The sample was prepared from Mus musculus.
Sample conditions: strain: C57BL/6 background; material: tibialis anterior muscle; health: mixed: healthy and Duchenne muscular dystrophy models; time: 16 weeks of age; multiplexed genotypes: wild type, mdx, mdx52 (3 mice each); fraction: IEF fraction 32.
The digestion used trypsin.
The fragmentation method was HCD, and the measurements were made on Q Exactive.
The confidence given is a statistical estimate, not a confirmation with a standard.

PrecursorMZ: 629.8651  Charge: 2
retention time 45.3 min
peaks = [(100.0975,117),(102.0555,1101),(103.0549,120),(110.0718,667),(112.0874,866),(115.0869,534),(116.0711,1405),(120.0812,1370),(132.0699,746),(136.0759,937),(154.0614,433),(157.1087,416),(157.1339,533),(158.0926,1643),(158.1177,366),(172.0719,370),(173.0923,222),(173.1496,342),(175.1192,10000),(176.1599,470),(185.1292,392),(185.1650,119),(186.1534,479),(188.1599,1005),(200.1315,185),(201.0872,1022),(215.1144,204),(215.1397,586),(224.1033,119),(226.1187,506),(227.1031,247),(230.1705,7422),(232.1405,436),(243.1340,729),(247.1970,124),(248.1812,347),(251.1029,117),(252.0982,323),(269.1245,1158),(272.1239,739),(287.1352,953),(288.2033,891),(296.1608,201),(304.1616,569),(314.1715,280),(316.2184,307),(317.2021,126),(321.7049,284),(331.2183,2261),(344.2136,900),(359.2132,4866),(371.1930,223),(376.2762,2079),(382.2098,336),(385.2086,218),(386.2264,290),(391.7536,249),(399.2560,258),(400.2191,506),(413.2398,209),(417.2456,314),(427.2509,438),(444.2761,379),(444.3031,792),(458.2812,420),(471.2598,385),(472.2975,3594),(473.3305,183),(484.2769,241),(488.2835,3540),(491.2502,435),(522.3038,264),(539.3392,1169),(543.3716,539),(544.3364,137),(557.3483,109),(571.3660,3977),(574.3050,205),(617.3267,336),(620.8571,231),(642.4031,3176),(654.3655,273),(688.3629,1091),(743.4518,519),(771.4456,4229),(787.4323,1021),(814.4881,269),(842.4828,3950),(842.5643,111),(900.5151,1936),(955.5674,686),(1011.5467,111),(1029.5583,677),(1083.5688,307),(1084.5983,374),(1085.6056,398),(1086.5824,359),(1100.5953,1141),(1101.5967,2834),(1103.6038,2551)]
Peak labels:
175.1192,y1
304.1616,y2
417.2456,y3
488.2835,y4
617.3267,y5
688.3629,y6
787.4323,y7
900.5151,y8
359.2132,b1
472.2975,b2
571.3660,b3
642.4031,b4
771.4456,b5
842.4828,b6
955.5674,b7
157.1087,y1-H2O
158.0926,y1-NH3
287.1352,y2-NH3
400.2191,y3-NH3
471.2598,y4-NH3
331.2183,a1
444.3031,a2
543.3716,a3
743.4518,a5
814.4881,a6
620.8571,parent-H2O²⁺
157.1339,int(AL-CO)
173.0923,int(AE-CO)
185.1292,int(AL)
201.0872,int(AE)
215.1397,int(LE-CO)
243.1340,int(LE)
272.1239,int(AEA)
296.1608,int(EAL-H2O)
314.1715,int(EAL)
371.1930,int(VAEA)
385.2086,int(AEAL)
413.2398,int(LVAE)
102.0555,immonium E
112.0874,immonium R-NH3
230.1705,whole tag
Best hit: (tmt)-ELVAEALER
Posterior probability: 99%
Alternatives: none found
Molecular formula: C52[13C]4H96N13[15N]O18; Theoretical neutral mass: 1257.7132 Da; Error: +2.0 ppm; Intensity explained: 67%; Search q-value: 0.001; Precursor neutral mass: 1257.716 Da